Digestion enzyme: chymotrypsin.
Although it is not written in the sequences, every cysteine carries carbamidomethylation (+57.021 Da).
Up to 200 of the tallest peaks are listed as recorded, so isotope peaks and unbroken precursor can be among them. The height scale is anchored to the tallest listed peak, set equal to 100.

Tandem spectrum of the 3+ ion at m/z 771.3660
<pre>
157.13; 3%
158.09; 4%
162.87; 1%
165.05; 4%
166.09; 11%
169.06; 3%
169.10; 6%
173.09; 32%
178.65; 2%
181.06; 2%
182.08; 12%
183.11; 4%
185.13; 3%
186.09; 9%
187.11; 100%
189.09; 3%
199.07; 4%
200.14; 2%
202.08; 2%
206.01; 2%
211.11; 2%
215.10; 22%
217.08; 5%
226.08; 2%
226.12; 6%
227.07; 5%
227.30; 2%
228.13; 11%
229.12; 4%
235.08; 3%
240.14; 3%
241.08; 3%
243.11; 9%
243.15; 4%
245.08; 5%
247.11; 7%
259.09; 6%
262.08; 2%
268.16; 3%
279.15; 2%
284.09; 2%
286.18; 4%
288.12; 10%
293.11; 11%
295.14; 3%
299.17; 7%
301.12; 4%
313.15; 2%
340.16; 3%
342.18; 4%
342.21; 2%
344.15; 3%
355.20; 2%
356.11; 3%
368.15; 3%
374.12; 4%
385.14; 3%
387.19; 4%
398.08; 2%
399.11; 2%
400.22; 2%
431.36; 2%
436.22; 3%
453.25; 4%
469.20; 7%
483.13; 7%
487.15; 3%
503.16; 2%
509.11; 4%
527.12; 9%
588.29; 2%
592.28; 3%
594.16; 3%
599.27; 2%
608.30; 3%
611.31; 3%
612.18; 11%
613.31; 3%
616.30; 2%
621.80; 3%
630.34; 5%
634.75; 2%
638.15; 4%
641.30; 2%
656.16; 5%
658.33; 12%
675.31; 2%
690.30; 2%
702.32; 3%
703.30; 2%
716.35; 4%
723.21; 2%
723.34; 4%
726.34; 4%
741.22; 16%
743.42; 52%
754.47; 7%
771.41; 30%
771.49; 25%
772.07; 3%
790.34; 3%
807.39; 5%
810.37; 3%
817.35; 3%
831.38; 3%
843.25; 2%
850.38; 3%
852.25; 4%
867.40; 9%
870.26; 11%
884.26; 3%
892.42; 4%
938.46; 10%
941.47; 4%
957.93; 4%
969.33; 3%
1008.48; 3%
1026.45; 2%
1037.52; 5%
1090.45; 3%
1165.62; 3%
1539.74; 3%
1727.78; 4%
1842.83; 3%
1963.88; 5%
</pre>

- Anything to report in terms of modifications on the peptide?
  Yes. Reportable: oxidation on M10.

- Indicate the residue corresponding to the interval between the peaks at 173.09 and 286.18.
  The residue matching the gap of 113.09 is leucine or isoleucine (L/I), residue mass 113.08.

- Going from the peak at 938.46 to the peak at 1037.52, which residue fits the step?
  Between the peaks lies a gap of 99.06, matching valine (V), for which the residue mass is 99.07.

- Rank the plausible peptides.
  TAINADNGEM(+15.99)NKVKNQVTGEY (99%)

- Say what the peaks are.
  b2 173.09 | y1 182.08 | y2-H2O 293.11 | y8 938.46 | y4 469.20 | y9 1037.52 | b3 286.18 | b5-H2O 453.25 | y7 810.37 | b3-H2O 268.16 | y10 1165.62 | y3 368.15 | b4 400.22

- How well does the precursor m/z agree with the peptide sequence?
  The error is +0.5 ppm, given a calculated m/z of 771.3656.

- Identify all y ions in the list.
  y1, y3, y4, y7, y8, y9 and y10.

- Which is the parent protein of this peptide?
  Probable aconitate hydratase, mitochondrial (aco-2, P34455), residues 614 to 634.

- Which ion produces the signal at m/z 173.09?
  The peak at m/z 173.09 is b2: the first 2 residues (TA), charge 1+.